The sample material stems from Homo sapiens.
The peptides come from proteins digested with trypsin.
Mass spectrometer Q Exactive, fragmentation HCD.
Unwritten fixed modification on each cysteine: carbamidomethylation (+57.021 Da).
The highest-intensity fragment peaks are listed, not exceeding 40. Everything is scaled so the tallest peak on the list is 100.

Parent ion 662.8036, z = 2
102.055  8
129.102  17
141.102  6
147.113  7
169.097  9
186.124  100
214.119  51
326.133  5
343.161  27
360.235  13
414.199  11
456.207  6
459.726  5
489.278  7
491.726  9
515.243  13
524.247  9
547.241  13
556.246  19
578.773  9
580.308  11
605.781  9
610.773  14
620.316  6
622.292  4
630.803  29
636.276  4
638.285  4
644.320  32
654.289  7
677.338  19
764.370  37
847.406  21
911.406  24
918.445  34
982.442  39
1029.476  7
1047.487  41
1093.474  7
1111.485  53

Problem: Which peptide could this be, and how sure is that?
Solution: NVEAM(+15.99)SGMEGRK (confidence 99%)

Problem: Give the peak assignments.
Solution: 102.055 = imm. E, 129.102 = y1-H2O, 147.113 = y1, 186.124 = a2, 214.119 = b2, 326.133 = b3-NH3, 343.161 = b3, 360.235 = y3, 414.199 = b4, 456.207 = y8^2+, 459.726 = y9-CH4SO^2+, 489.278 = y4, 491.726 = y9^2+, 524.247 = y10-CH4SO^2+, 547.241 = y10-H2O^2+, 556.246 = y10^2+, 605.781 = y11^2+, 620.316 = y5, 630.803 = prec-CH4SO^2+, 654.289 = prec-NH3^2+, 677.338 = y6, 764.370 = y7, 847.406 = y8-CH4SO, 911.406 = y8, 918.445 = y9-CH4SO, 982.442 = y9, 1047.487 = y10-CH4SO, 1093.474 = y10-H2O, 1111.485 = y10

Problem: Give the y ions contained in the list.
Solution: y1, y3, y4, y5, y6, y7, y8, y9, y10 and y11.

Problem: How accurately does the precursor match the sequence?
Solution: Theoretical m/z 662.8028; mass error +1.2 ppm.

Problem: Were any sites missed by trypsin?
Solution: 1, after R11.